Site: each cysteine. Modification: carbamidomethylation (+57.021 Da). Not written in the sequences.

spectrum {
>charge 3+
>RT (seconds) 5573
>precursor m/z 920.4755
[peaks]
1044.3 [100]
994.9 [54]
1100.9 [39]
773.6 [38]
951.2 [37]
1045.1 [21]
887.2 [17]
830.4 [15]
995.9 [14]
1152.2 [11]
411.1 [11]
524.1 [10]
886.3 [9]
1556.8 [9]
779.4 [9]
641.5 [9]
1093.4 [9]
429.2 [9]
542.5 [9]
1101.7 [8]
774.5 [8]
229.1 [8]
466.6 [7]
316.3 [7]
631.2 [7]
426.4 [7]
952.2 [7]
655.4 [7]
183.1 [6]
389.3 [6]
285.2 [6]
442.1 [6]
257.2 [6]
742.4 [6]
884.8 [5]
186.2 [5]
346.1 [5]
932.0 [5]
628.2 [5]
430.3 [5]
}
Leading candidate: IDETTIVSELIPAESDDRYGLVPAR
Confidence: 0.90
Not ruled out: none
Elemental formula: C120H195N31O43; Calculated monoisotopic mass: 2758.4025 Da; Mass error: +0.8 ppm; Explained intensity: 58%; Bonds covered: 9 of 24; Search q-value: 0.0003
Fragment ions:
- 466.6: y8++
- 524.1: y9++
- 773.6: y14++
- 830.4: y15++
- 886.3: y16++
- 951.2: y17++
- 994.9: y18++
- 1044.3: y19++
- 1100.9: y20++
- 655.4: b6-H2O
- 542.5: b10-H2O++ or b5-H2O

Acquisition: The sample was prepared from Methylorubrum extorquens PA1. The sample: strain: PA1; material: bacterial cells. The enzyme used for digestion was trypsin. Peptides were fragmented with HCD and the spectra were recorded on Orbitrap Fusion. Expect fragment mass errors of up to 0.5 m/z.